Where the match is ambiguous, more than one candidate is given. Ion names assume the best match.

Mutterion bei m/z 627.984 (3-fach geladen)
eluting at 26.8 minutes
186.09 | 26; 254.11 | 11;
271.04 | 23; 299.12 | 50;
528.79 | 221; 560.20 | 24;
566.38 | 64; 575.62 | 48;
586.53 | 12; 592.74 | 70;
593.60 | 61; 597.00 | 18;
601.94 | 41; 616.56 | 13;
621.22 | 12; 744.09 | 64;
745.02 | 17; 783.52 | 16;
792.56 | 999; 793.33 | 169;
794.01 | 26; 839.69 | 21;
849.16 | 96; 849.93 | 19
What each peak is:
y13++	744.09
y14++ +P	792.56
y14+++	528.79
y15++ +I	849.16
y15+++	566.38
b2+ +AN	186.09
b3+ +I	299.12
a3+	271.04
Candidate: ANIPPVLHM[Oxidation]GSC[Carbamidomethyl]VDISR
Estimated confidence: highly likely, 90%
Mods: oxidation on M9 and carbamidomethylation on C12 | Chemical formula: C79H132N24O25S2 | Cleavages seen: 3 of 16 | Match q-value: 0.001 | Precursor neutral mass: 1880.930 Da

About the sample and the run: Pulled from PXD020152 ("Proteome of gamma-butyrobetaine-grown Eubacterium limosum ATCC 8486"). Sample origin: Eubacterium limosum. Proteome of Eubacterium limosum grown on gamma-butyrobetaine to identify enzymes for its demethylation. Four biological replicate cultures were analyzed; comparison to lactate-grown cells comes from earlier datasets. The sample: strain: ATCC 8486; genome: CP019962.1; material: cells; treatment: gamma-butyrobetaine as growth substrate; dose: 50 mM; medium: defined anaerobic low salt medium. Protease used: trypsin. Mass spectrometer used: Orbitrap Fusion. Expect fragment mass errors of up to 0.5 m/z.